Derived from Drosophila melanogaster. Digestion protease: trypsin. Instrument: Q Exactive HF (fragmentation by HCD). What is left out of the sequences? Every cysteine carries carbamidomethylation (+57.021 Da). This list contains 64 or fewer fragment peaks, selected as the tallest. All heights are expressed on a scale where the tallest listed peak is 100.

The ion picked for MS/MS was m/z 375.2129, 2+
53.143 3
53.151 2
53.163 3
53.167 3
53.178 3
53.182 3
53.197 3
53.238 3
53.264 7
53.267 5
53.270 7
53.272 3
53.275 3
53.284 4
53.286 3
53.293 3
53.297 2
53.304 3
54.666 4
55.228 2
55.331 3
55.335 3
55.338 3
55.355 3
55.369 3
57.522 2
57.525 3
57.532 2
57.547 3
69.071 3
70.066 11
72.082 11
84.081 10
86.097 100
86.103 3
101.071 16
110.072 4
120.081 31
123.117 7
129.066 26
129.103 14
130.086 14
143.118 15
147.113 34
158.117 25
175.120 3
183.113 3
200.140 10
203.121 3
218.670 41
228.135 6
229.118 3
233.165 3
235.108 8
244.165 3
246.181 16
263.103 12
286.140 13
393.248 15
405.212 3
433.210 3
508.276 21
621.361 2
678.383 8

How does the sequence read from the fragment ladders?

The precursor sits at m/z 375.2129 with charge 2+, so the neutral mass is 748.411 Da.

Here is the y series, read from the C-terminus and starting from water plus a proton (19.018):
y1 147.113: +128.095 = K
y2 246.181: +99.068 = V
y3 393.248: +147.067 = F
y4 508.276: +115.028 = D
y5 621.361: +113.085 = L/I
y6 678.383: +57.022 = G
Delta mass, final y ion to intact peptide (MH+): 71.04 = A

Calculated mass 748.412 Da; matched peptide AGIDFVK. The mass differences alone cannot distinguish L from I.

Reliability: 0.99
Fragment ions:
72.082  immonium V
84.081  immonium K-NH3
86.097  immonium L/I
101.071  a2
120.081  immonium F
129.066  b2
129.103  y1-H2O
130.086  y1-NH3
147.113  y1
229.118  internal ID
235.108  internal DF-CO
246.181  y2
263.103  internal DF
286.140  internal GID
393.248  y3
433.210  internal GIDF
508.276  y4
621.361  y5
678.383  y6